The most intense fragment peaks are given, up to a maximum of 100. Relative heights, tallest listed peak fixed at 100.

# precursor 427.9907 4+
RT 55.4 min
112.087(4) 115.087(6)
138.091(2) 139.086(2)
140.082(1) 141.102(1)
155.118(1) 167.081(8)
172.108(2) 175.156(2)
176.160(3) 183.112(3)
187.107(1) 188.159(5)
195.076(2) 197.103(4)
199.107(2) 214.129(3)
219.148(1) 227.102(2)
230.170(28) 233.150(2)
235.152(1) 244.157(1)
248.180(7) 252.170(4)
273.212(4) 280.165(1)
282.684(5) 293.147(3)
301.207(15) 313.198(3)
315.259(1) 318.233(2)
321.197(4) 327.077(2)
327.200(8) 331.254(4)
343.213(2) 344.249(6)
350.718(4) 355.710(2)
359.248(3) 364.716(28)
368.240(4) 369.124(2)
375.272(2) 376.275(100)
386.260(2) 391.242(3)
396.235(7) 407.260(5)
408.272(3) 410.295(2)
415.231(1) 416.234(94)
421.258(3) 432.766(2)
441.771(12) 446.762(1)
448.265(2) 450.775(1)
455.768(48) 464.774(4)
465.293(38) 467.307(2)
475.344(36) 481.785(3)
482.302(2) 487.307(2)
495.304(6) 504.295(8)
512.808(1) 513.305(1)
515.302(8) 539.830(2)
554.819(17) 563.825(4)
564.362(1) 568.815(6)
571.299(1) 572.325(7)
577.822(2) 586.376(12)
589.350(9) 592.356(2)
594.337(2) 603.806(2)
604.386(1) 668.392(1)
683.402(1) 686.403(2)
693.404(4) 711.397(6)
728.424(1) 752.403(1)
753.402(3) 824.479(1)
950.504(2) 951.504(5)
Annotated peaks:
376.275,y1
416.234,b2
455.768,b7-H3PO4++
475.344,y2
364.716,b5++
230.170,cleaved tag
301.207,b1
586.376,y3-H2O
504.295,b8-H3PO4++
515.302,b3
572.325,b4
711.397,b5-NH3
568.815,b9-H3PO4++
273.212,a1
112.087,immonium R-NH3
313.198,internal-VGR
421.258,b6++
214.129,internal-GR
359.248,y1-NH3
355.710,b5-H2O++
227.102,internal-PE
487.307,a3
199.107,internal-PE-CO
824.479,b6-NH3
604.386,y3
728.424,b5
Peptide: (+229.16)-ADVGRLS(+79.97)PEVK(+229.16) (high, 99%)
Mods: a TMT 6/10/11-plex tag on the N-terminus, phosphorylation on S7 and a TMT 6/10/11-plex tag on K11
Calculated mass: 1707.9326 Da
Error: +0.6 ppm
Backbone bonds with an ion: 9 of 10
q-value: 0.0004
Source protein: Tuberin (TSC2, P49815)
Species: Homo sapiens
Precursor neutral mass: 1707.934 Da
Order taken from the database: S7-P8

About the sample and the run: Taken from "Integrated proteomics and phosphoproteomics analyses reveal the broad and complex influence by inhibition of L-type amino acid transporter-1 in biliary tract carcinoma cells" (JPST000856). Sample: Homo sapiens. The digest was prepared with trypsin. Which instrument? Q Exactive.